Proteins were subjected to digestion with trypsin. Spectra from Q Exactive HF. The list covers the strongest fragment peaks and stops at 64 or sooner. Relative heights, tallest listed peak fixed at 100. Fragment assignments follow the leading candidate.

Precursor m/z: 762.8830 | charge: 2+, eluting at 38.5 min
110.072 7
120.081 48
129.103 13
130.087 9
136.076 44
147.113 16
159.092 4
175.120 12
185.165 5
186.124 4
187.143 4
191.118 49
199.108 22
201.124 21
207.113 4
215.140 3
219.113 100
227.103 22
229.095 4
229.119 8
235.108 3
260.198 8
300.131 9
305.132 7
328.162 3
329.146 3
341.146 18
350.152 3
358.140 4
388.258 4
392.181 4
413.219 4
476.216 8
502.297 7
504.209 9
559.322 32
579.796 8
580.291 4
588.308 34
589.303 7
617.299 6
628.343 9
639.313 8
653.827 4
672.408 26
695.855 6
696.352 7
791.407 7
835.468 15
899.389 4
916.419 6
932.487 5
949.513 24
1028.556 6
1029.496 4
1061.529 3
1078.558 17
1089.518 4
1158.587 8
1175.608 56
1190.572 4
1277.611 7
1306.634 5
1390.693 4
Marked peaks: 219.113 (b2), 1175.608 (y10), 191.118 (a2), 120.081 (F immonium), 136.076 (Y immonium), 588.308 (y10²⁺), 559.322 (y5), 672.408 (y6), 949.513 (y8), 227.103 (internal-PE), 199.108 (internal-PE-CO), 341.146 (internal-PEN), 1078.558 (y9), 147.113 (y1), 835.468 (y7), 129.103 (y1-H2O), 504.209 (internal-PENY), 300.131 (internal-GNQ), 130.087 (y1-NH3), 1158.587 (y10-NH3), 579.796 (y10-NH3²⁺), 260.198 (y2), 502.297 (y4), 617.299 (internal-PENYL), 932.487 (y8-NH3), 653.827 (y11²⁺), 388.258 (y3), 1061.529 (y9-NH3), 350.152 (b3)
Proposed peptides:
* FAMPENYLGNQLK: high, 99%
Modifications: none; Chemical formula: C69H105N17O20S; Calculated mass: 1523.7442 Da; Error: +4.7 ppm; Backbone bonds with an ion: 11 of 12; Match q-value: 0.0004; Measured neutral mass: 1523.751 Da; Cleavage: one end was not made by the enzyme